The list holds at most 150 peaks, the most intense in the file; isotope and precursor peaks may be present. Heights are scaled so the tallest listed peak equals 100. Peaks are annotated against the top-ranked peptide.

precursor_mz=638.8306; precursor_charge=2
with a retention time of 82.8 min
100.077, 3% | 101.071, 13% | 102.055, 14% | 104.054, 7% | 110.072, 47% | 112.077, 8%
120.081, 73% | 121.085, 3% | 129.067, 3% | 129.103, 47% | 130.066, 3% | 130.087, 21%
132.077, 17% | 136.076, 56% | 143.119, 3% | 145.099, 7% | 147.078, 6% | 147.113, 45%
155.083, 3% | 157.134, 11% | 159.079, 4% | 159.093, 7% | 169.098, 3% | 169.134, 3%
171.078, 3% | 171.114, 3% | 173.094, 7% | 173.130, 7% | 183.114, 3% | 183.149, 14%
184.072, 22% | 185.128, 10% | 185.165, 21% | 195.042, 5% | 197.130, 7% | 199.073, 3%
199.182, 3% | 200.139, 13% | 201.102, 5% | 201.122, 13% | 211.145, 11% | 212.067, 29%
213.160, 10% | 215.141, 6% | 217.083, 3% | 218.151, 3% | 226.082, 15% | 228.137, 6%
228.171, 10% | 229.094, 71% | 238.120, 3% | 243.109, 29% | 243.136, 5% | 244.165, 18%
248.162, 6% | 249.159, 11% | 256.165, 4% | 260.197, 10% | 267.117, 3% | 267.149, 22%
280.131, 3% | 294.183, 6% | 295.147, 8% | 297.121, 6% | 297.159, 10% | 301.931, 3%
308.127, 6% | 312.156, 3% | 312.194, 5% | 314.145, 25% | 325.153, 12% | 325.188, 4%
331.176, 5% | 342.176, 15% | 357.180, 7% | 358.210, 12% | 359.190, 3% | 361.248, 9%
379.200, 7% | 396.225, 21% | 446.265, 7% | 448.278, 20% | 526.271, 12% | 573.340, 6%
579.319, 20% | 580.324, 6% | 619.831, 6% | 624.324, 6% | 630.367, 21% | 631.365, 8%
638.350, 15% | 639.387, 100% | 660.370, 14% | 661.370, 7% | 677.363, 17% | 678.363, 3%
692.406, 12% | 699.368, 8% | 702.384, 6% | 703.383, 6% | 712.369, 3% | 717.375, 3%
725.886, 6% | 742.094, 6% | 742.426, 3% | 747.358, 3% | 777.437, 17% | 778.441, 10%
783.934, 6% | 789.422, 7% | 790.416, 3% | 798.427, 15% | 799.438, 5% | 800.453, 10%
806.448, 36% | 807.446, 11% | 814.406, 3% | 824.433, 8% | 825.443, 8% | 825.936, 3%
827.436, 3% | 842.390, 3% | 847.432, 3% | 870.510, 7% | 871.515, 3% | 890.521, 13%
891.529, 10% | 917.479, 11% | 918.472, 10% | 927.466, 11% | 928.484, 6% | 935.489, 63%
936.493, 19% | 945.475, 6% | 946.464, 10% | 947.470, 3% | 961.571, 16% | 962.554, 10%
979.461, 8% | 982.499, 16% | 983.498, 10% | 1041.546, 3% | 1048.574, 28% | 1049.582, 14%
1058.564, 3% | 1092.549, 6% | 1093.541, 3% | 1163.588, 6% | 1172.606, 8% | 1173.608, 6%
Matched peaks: imm. E 102.055, imm. M 104.054, y(1)-H2O+ 129.103, y(1)-NH3+ 130.087, y(1)+ 147.113, a(2)+ 201.102, b(2)-NH3+ 212.067, b(2)+ 229.094, y(2)+ 260.197, b(3)-NH3+ 325.153, b(3)+ 342.176, internal NIE 357.180, y(3)+ 361.248, y(4)+ 448.278, y(5)+ 579.319, y(5)+ iso1 580.324, y(6)+ 692.406, y(7)-NH3+ 789.422, y(7)+ 806.448, y(7)+ iso1 807.446, y(8)-H2O+ 917.479, y(8)+ 935.489, y(8)+ iso1 936.493, y(9)+ 1048.574, y(9)+ iso1 1049.582
Best match: NNIENLMSTLK
Confidence in the match: high, 99%
Alternative assignments: none
Modifications: none
Molecular formula: C53H93N15O19S
Precursor mass error: -2.1 ppm
Share of listed intensity explained: 30%
Bonds covered: 9 of 10
Protein's organism: Mus musculus

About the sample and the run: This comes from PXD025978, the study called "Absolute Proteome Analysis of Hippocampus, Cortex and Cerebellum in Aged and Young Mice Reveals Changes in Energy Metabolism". This one is from Mus musculus. Experimental condition: strain: C57BL/10J; extract: SDS lysate, MED FASP LysC and trypsin digest. Proteins were subjected to digestion with trypsin. Fragment spectra were generated by HCD and measured on Q Exactive HF.